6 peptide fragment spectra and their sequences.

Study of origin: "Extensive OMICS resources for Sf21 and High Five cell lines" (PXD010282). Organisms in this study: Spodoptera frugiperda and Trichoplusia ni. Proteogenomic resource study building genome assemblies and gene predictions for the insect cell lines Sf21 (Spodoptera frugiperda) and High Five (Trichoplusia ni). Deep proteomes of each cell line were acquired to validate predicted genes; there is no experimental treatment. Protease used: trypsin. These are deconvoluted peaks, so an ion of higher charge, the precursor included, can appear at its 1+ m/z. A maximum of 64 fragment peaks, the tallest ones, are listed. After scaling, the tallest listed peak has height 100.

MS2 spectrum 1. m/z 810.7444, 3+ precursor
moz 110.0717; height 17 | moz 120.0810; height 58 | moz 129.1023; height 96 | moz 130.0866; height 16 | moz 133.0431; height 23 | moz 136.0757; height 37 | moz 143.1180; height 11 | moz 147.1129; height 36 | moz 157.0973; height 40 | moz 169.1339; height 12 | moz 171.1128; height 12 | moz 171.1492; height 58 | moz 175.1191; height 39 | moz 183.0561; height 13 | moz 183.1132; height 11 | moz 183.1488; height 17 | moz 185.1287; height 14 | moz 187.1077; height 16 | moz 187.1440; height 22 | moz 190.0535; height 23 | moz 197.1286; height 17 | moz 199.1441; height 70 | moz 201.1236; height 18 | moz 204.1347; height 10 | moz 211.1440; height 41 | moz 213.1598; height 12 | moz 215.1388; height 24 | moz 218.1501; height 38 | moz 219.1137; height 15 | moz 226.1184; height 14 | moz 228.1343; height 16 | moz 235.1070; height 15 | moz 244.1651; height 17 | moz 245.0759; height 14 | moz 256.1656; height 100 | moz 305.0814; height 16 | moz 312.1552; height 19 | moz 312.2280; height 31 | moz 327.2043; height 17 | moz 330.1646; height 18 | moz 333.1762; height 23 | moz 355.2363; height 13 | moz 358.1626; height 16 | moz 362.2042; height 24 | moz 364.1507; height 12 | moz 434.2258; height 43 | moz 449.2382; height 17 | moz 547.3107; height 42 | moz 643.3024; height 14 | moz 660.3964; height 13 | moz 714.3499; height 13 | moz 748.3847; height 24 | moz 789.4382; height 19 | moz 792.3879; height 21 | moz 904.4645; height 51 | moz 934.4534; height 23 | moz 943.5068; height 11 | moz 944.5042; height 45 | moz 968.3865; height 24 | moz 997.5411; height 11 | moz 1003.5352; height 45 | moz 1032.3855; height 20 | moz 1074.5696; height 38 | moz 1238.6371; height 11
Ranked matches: {"GVVVAANKEEAC[Carbamidomethyl]QAVDEILTDAK": "99%"}
Calculated mass: 2429.2108 Da
Precursor mass error: +0.2 ppm
Annotated peaks:
| m/z | ion |
|---|---|
| 129.1023 | a2 |
| 130.0866 | y1-NH3 |
| 133.0431 | imm C(cam) |
| 147.1129 | y1 |
| 157.0973 | b2 |
| 201.1236 | y2-NH3 |
| 218.1501 | y2 |
| 256.1656 | b3 |
| 312.1552 | internal LTD-H2O |
| 330.1646 | internal LTD |
| 333.1762 | y3 |
| 355.2363 | b4 |
| 358.1626 | internal DEI |
| 434.2258 | y4 |
| 547.3107 | y5 |
| 660.3964 | y6 |
| 714.3499 | b14^2 |
| 789.4382 | y7 |
| 904.4645 | y8 |
| 997.5411 | b10 |
| 1003.5352 | y9 |
| 1074.5696 | y10 |

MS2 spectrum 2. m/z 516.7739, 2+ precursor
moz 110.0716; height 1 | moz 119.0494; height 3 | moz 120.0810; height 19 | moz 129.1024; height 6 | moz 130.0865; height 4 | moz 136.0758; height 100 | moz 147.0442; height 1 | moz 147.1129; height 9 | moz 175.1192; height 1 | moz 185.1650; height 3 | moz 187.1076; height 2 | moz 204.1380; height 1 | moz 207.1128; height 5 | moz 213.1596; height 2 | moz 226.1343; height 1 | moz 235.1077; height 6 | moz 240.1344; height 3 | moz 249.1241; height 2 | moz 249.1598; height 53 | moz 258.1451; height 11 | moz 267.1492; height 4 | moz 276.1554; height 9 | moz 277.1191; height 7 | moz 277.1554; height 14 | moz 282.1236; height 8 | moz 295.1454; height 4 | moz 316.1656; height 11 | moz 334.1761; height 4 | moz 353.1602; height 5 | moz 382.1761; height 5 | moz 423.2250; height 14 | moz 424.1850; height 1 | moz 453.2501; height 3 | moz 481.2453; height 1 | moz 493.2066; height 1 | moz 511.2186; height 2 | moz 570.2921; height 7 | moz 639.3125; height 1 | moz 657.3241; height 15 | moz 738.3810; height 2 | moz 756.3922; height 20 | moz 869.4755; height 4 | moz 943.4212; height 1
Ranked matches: {"YLVSFFEK": "99%"}
Calculated mass: 1031.5328 Da
Precursor mass error: +0.4 ppm
Annotated peaks:
| m/z | ion |
|---|---|
| 120.0810 | imm F |
| 129.1024 | y1-H2O |
| 130.0865 | y1-NH3 |
| 136.0758 | imm Y |
| 147.1129 | y1 |
| 185.1650 | internal LV-CO |
| 187.1076 | internal VS |
| 207.1128 | internal SF-CO |
| 213.1596 | internal LV |
| 235.1077 | internal SF |
| 249.1241 | internal FE-CO |
| 249.1598 | a2 |
| 258.1451 | y2-H2O |
| 267.1492 | internal FF-CO |
| 276.1554 | y2 |
| 277.1191 | internal FE |
| 277.1554 | b2 |
| 295.1454 | internal FF |
| 316.1656 | internal VSF-H2O |
| 334.1761 | internal VSF |
| 382.1761 | internal SFF |
| 423.2250 | y3 |
| 424.1850 | internal FFE |
| 481.2453 | internal VSFF |
| 511.2186 | internal SFFE |
| 570.2921 | y4 |
| 639.3125 | y5-H2O |
| 657.3241 | y5 |
| 738.3810 | y6-H2O |
| 756.3922 | y6 |
| 869.4755 | y7 |

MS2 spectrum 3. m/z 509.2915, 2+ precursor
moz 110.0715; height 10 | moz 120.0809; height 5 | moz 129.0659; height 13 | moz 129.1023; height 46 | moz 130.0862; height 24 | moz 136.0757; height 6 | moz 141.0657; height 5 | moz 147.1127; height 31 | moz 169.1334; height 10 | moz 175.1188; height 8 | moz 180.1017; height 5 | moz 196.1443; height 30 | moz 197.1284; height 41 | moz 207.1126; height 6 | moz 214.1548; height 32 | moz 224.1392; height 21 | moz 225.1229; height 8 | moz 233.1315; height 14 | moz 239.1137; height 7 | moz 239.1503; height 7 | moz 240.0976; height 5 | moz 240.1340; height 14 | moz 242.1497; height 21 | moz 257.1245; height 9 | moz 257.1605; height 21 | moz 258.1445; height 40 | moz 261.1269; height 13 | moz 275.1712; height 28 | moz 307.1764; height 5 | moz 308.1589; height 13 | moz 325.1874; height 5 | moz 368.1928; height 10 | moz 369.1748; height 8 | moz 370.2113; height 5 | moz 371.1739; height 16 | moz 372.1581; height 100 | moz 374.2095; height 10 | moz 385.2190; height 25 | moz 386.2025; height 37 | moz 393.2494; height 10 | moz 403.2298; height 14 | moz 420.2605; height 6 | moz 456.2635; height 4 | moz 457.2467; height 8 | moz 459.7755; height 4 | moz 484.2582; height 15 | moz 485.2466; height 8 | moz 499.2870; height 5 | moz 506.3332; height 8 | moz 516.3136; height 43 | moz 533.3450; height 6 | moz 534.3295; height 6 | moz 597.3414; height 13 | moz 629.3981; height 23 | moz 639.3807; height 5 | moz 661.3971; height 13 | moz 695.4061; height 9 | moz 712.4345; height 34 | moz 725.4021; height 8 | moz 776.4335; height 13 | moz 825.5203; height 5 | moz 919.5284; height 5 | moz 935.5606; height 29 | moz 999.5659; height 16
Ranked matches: {"QLM[Oxidation]ILQQK": "99%"}
Calculated mass: 1016.5689 Da
Precursor mass error: -0.4 ppm
Annotated peaks:
| m/z | ion |
|---|---|
| 129.1023 | y1-H2O |
| 130.0862 | y1-NH3 |
| 147.1127 | y1 |
| 214.1548 | a2 |
| 224.1392 | b2-H2O |
| 225.1229 | b2-NH3 |
| 233.1315 | internal LM[Oxidation]-CO |
| 242.1497 | b2 |
| 257.1245 | internal QQ |
| 257.1605 | y2-H2O |
| 258.1445 | y2-NH3 |
| 261.1269 | internal LM[Oxidation] |
| 275.1712 | y2 |
| 325.1874 | b3-CH4SO |
| 370.2113 | internal LQQ |
| 371.1739 | b3-H2O |
| 372.1581 | b3-NH3 |
| 374.2095 | internal LM[Oxidation]I |
| 385.2190 | y3-H2O |
| 386.2025 | y3-NH3 |
| 403.2298 | y3 |
| 484.2582 | b4-H2O |
| 485.2466 | b4-NH3 |
| 499.2870 | y4-NH3 |
| 516.3136 | y4 |
| 597.3414 | b5-H2O |
| 629.3981 | y5 |
| 712.4345 | y6-CH4SO |
| 725.4021 | b6-H2O |
| 776.4335 | y6 |
| 825.5203 | y7-CH4SO |

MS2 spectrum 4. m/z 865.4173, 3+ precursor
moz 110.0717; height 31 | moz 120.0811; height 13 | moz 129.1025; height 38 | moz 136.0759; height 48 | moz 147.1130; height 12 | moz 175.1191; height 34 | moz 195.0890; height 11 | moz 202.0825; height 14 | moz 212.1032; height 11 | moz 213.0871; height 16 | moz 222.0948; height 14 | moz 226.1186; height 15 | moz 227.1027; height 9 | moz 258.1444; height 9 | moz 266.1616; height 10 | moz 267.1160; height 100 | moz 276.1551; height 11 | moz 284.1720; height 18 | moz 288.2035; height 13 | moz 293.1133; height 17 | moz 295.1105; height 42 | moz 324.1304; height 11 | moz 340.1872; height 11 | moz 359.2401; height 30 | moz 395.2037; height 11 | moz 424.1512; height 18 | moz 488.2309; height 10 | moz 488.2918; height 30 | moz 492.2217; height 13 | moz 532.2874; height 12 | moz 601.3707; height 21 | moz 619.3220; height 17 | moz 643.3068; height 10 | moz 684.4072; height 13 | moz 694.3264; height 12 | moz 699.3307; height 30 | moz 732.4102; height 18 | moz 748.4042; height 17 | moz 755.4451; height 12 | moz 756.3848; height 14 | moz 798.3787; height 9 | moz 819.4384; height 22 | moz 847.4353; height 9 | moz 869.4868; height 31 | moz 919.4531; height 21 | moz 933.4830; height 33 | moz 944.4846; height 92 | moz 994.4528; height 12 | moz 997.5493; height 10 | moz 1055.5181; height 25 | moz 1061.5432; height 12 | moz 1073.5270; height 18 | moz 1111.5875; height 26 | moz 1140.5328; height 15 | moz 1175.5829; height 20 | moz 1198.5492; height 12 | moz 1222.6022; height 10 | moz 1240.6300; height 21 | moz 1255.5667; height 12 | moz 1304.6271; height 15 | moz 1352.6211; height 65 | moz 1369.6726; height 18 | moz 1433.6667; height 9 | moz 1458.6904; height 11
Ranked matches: {"SSNKPELYSTNSNVEPDISTFHK": "99%"}
Calculated mass: 2593.2296 Da
Precursor mass error: +0.2 ppm
Annotated peaks:
| m/z | ion |
|---|---|
| 110.0717 | imm H |
| 120.0811 | imm F |
| 129.1025 | y1-H2O |
| 136.0759 | imm Y |
| 147.1130 | y1 |
| 266.1616 | y2-H2O |
| 284.1720 | y2 |
| 340.1872 | internal PEL |
| 532.2874 | y4 |
| 619.3220 | y5 |
| 643.3068 | b6 |
| 732.4102 | y6 |
| 756.3848 | b7 |
| 847.4353 | y7 |
| 919.4531 | b8 |
| 944.4846 | y8 |
| 1055.5181 | y9-H2O |
| 1073.5270 | y9 |

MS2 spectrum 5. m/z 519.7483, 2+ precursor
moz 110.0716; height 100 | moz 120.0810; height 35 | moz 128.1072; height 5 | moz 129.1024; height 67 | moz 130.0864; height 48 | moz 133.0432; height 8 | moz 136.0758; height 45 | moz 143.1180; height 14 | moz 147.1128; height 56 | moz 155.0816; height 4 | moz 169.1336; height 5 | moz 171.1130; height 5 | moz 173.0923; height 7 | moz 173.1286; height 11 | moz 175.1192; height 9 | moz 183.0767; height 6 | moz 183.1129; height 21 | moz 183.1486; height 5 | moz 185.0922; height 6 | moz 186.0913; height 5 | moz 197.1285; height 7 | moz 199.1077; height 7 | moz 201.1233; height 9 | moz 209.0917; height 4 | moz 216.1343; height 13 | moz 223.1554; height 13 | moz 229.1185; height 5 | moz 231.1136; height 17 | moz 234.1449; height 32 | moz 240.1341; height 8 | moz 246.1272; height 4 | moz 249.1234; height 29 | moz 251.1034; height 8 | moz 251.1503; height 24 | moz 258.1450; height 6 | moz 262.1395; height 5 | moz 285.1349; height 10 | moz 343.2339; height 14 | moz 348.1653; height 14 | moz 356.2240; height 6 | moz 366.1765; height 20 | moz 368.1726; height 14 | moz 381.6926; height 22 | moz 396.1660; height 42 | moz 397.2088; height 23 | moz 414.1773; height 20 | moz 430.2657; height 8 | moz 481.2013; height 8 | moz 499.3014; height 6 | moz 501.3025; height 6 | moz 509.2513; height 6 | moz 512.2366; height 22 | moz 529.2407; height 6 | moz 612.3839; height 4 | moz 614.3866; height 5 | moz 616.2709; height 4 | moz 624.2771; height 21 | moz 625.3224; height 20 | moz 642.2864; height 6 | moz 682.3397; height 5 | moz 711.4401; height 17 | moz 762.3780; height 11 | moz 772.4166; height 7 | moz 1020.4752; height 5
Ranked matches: {"EFHLDYSK": "99%"}
Calculated mass: 1037.4818 Da
Precursor mass error: +0.2 ppm
Annotated peaks:
| m/z | ion |
|---|---|
| 110.0716 | imm H |
| 120.0810 | imm F |
| 129.1024 | y1-H2O |
| 130.0864 | y1-NH3 |
| 136.0758 | imm Y |
| 147.1128 | y1 |
| 201.1233 | internal LD-CO |
| 216.1343 | y2-H2O |
| 223.1554 | internal HL-CO |
| 229.1185 | internal LD |
| 234.1449 | y2 |
| 249.1234 | a2 |
| 251.1034 | internal YS |
| 251.1503 | internal HL |
| 285.1349 | internal FH |
| 366.1765 | internal HLD |
| 381.6926 | y6^2 |
| 396.1660 | b3-H2O |
| 397.2088 | y3 |
| 414.1773 | b3 |
| 509.2513 | b4-H2O |
| 512.2366 | y4 |
| 529.2407 | internal HLDY |
| 624.2771 | b5-H2O |
| 625.3224 | y5 |
| 642.2864 | b5 |
| 762.3780 | y6 |

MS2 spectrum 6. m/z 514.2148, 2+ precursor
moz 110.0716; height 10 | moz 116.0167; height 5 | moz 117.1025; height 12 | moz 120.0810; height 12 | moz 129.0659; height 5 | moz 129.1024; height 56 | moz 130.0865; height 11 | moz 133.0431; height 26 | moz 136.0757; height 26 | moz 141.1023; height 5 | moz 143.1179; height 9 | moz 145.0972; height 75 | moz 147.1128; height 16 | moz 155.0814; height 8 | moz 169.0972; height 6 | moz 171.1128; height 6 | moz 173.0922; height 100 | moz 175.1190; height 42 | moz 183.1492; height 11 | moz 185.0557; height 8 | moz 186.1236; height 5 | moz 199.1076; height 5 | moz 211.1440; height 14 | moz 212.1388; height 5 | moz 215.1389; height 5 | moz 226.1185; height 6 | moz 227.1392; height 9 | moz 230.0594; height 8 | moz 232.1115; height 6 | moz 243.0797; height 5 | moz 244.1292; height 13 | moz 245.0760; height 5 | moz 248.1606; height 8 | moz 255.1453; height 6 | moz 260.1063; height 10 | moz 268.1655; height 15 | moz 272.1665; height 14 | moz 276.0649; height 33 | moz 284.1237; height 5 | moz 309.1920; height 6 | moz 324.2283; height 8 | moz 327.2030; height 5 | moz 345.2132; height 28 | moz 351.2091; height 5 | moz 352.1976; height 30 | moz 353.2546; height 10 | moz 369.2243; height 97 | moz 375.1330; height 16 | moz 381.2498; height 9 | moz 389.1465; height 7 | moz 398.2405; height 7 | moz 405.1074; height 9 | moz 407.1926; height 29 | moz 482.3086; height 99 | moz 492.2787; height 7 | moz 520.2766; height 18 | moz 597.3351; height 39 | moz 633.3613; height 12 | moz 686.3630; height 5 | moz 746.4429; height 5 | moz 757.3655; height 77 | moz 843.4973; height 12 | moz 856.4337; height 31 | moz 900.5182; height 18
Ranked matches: {"C[Carbamidomethyl]DEMFPTK": "90%"}
Calculated mass: 1026.4151 Da
Precursor mass error: -0.0 ppm
Annotated peaks:
| m/z | ion |
|---|---|
| 120.0810 | imm F |
| 129.1024 | y1-H2O |
| 130.0865 | y1-NH3 |
| 133.0431 | a1 |
| 147.1128 | y1 |
| 248.1606 | y2 |
| 276.0649 | b2 |
| 327.2030 | y3-H2O |
| 345.2132 | y3 |
| 405.1074 | b3 |
| 492.2787 | y4 |